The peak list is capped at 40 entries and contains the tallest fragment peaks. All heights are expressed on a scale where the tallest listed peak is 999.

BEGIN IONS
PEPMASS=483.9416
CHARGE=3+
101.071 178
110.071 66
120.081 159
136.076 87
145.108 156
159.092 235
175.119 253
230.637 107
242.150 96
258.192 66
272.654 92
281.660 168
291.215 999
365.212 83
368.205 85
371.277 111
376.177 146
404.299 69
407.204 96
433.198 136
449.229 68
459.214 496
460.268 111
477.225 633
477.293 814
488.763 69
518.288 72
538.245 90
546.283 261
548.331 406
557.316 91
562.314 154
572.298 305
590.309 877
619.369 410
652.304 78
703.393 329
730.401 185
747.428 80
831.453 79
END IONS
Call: [iTRAQ4plex]-AC[Carbamidomethyl]TIIQAAWK[iTRAQ4plex]
Estimated confidence: 99%
Modifications: an iTRAQ 4-plex tag on the N-terminus, carbamidomethylation on C2 and an iTRAQ 4-plex tag on K10
Formula: C60[13C]6H108N16[15N]2O16S
Precursor mass error: -1.6 ppm
From protein: IQ domain-containing protein N (Iqcn, A0A1D5RMD1)
Taxon: Mus musculus
Measured neutral mass: 1448.803 Da
Stretches of unproven order: A1-C2
Fragment assignments: 101.071 Imm-Q; 145.108 cleaved tag; 159.092 Imm-W; 230.637 y2-NH3++; 242.150 int. IQ; 291.215 y1; 376.177 b2; 449.229 a3; 459.214 b3-H2O; 460.268 y2-NH3; 477.225 b3; 477.293 y2; 548.331 y3; 562.314 a4; 572.298 b4-H2O; 590.309 b4; 619.369 y4; 703.393 b5; 730.401 y5-NH3; 747.428 y5; 831.453 b6

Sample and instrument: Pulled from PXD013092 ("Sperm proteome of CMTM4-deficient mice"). The sample was taken from Mus musculus. Conditions of this sample: material: sperm; itraq mix: Cmtm4 knockout and wild type. Digestion protease: trypsin. Spectra were acquired on Q Exactive.